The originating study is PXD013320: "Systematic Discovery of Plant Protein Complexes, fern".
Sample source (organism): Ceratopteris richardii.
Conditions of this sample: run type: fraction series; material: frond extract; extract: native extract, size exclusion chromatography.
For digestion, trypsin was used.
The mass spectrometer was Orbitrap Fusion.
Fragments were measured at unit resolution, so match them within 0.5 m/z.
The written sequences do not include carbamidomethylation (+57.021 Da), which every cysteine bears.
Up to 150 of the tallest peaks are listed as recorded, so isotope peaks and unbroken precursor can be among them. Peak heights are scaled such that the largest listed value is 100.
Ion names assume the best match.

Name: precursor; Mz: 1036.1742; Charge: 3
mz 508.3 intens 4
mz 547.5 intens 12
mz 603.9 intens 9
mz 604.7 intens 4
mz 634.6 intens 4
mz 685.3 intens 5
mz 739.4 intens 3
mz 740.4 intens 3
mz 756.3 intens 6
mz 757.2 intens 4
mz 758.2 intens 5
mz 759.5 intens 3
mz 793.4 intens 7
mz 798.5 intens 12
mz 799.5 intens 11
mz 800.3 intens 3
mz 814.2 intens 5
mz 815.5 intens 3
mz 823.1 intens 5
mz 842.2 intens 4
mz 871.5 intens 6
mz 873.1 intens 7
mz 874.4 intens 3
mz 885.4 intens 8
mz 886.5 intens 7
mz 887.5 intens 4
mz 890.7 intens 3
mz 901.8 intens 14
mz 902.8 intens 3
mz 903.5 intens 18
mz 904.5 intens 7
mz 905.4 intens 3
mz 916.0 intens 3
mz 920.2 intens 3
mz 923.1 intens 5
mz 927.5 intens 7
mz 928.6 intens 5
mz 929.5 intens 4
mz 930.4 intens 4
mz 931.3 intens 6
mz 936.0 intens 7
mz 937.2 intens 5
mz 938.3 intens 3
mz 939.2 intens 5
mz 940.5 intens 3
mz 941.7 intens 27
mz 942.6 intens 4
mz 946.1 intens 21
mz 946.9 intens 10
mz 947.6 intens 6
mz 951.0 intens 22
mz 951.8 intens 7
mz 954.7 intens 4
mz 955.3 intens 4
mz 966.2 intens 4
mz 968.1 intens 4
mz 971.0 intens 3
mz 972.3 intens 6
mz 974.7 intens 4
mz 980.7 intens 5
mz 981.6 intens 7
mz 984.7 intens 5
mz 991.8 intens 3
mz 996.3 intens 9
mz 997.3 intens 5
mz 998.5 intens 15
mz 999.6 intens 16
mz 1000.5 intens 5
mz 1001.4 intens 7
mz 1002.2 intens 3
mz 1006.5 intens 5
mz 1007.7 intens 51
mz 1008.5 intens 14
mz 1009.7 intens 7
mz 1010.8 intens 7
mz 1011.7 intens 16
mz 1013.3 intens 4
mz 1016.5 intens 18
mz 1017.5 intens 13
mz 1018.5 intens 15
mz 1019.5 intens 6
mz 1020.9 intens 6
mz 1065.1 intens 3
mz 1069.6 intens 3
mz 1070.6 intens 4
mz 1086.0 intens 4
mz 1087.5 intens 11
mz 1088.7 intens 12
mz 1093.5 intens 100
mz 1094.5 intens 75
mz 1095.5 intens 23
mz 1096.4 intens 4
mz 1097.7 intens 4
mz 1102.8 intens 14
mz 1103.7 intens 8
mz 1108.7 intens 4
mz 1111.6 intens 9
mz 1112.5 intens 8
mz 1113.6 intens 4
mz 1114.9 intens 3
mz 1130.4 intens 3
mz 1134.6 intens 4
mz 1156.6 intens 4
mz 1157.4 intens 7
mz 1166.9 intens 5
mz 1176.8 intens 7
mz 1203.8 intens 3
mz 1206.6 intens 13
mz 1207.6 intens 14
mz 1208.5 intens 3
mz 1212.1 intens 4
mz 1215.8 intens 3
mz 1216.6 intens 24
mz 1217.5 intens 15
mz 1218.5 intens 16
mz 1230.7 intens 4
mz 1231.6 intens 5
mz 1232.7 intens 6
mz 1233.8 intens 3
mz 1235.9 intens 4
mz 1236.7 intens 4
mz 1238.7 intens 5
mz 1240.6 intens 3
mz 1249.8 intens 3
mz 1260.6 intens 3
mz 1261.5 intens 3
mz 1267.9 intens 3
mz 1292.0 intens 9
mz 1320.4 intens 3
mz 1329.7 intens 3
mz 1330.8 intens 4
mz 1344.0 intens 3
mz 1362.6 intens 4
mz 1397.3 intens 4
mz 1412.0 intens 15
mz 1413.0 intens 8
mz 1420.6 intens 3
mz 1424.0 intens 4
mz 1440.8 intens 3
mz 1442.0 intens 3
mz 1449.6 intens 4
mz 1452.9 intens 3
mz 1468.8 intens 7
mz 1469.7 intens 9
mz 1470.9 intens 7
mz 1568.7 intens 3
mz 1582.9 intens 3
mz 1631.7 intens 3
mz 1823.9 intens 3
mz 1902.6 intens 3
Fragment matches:
y9^2 547.5
y10^2 603.9
b7 685.3
b8 756.3
b9-H2O 885.4
b19^2 901.8
b9 903.5
b9 isotope 904.5
y18^2 946.1
b20^2 951.0
b10-H2O or b21-H2O^2 998.5
b10-NH3 999.6
b10-NH3 isotope 1000.5
b21^2 1007.7
b10 1016.5
b10 isotope 1017.5
b11-H2O 1069.6
b11 1087.5
y9 1093.5
y9 isotope 1094.5
y21^2 1102.8
y10 1206.6
b12 1216.6
b12 isotope 1217.5
y12 1362.6
Peptide matches:
1. EGAENIAAFIAEPVM[Oxidation]GAGGVIPPPETYFDK [0.90]
PTMs: oxidation on M15
Theoretical neutral mass: 3105.5005 Da
Bond coverage: 10 of 29
Neutral mass: 3105.501 Da